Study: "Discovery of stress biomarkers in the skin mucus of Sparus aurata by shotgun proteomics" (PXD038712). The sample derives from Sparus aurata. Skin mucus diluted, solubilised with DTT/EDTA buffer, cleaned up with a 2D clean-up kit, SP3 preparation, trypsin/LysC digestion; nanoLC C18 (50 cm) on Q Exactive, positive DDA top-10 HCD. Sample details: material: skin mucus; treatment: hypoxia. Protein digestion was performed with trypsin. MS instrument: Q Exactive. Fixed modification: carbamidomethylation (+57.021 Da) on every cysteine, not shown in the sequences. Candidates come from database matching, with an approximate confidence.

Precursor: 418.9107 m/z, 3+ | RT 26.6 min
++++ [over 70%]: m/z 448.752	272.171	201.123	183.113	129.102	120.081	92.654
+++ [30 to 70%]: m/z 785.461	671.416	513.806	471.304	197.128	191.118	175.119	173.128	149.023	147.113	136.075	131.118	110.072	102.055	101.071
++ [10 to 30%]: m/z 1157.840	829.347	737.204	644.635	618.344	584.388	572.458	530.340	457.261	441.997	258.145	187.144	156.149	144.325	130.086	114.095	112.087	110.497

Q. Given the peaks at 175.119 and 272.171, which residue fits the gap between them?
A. Gap of 97.052 observed, consistent with residue mass 97.053 for proline (P).

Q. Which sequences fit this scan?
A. EVLQNSLAKPR
Est. probability: 99%

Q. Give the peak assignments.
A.
* 272.171 = y2
* 201.123 = a2
* 448.752 = y8-NH3 2+
* 175.119 = y1
* 471.304 = y4
* 101.071 = imm. Q
* 671.416 = y6
* 102.055 = a1
* 513.806 = y9 2+
* 785.461 = y7
* 584.388 = y5
* 112.087 = imm. R-NH3
* 457.261 = y8 2+

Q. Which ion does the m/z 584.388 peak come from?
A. m/z 584.388 = y5; the last 5 residues (LAKPR), charge 1+.

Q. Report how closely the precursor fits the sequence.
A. The mass error is +0.9 ppm, as the calculated m/z is 418.9103.

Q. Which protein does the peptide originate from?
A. Ribosomal protein (RPL10A, A0A671YH18), residues 15 to 25.